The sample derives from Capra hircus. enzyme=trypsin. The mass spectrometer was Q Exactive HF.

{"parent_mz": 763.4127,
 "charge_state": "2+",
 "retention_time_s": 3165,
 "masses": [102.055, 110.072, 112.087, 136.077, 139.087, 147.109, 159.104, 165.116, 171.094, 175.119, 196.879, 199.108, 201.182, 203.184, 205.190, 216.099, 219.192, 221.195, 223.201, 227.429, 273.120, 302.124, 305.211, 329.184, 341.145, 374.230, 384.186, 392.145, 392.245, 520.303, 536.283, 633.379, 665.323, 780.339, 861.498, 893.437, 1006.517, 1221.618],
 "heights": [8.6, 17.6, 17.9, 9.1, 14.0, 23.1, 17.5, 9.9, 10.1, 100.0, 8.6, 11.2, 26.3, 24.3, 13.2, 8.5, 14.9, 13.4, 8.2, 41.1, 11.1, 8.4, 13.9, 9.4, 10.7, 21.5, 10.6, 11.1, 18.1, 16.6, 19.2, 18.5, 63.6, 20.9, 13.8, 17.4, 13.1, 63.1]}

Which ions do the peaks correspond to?
y1 = 175.119, y4 = 536.283, y5 = 665.323, y7 = 893.437, y8 = 1006.517, b1 = 392.245, b2 = 520.303, b5 = 861.498, y2-NH3 = 273.120, internal DEF = 392.145, Imm-E = 102.055, Imm-R-NH3 = 112.087, intact tag = 305.211

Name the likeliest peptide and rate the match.
[+304.2054]-SQLIDEFVDR (confident, 99%)

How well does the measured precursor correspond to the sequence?
By calculation the m/z is 763.4118, which means an error of +1.2 ppm.

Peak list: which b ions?
b1, b2 and b5.

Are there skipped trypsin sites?
None.

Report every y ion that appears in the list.
y1, y4, y5, y7 and y8.